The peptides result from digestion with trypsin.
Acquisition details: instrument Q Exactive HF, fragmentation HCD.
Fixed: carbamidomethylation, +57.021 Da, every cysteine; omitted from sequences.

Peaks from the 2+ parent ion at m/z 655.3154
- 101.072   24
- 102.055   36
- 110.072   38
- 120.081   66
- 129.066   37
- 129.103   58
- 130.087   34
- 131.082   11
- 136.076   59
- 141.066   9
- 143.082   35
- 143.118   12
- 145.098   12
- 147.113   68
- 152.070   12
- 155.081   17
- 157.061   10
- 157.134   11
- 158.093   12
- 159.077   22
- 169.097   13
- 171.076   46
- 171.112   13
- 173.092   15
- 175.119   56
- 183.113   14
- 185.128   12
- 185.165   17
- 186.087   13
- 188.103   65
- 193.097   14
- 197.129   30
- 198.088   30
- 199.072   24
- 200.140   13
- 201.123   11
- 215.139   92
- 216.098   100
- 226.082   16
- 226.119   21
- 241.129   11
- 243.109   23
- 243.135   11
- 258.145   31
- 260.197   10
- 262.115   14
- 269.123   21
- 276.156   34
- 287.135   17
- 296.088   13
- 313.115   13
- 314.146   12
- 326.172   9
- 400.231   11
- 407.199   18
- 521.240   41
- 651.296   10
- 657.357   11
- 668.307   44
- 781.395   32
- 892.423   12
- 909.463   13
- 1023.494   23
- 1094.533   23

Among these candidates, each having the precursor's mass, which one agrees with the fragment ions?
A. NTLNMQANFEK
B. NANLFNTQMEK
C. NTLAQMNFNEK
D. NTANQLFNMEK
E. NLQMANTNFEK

Answer: D
In terms of matched b and y ions, the counts are 4 for A, 4 for B, 4 for C, 11 for D and 2 for E.

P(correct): 0.99
Labelled peaks:
m/z 101.072: immonium Q
m/z 102.055: immonium E
m/z 120.081: immonium F
m/z 129.103: y1-H2O
m/z 130.087: y1-NH3
m/z 145.098: internal TA-CO
m/z 147.113: y1
m/z 155.081: internal TA-H2O
m/z 158.093: internal AN-CO
m/z 173.092: internal TA
m/z 186.087: internal AN
m/z 188.103: a2
m/z 198.088: b2-H2O
m/z 199.072: b2-NH3
m/z 216.098: b2
m/z 243.109: internal NQ
m/z 258.145: y2-H2O
m/z 269.123: b3-H2O
m/z 276.156: y2
m/z 287.135: b3
m/z 314.146: internal ANQ
m/z 407.199: y3
m/z 521.240: y4
m/z 668.307: y5
m/z 781.395: y6
m/z 892.423: y7-NH3
m/z 909.463: y7
m/z 1023.494: y8
m/z 1094.533: y9